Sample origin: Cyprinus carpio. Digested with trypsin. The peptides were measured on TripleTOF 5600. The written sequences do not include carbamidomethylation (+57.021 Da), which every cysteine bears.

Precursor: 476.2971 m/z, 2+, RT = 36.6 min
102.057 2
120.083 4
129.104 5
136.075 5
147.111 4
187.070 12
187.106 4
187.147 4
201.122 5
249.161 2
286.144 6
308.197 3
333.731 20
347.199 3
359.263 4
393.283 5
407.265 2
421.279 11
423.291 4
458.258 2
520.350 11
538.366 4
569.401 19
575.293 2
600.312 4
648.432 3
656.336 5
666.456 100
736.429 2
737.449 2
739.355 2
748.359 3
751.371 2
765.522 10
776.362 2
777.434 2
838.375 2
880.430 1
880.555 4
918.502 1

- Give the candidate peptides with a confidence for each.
  ADVPPIIVK
Chance of being right: 0.99

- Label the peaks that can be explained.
  666.456 y6
333.731 y6++
569.401 y5
187.070 b2
520.350 internal PPIIV
421.279 internal PPII
765.522 y7
286.144 b3
359.263 y3
880.555 y8
147.111 y1
308.197 internal PPI
407.265 internal VPPI

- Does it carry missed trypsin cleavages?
  There are none.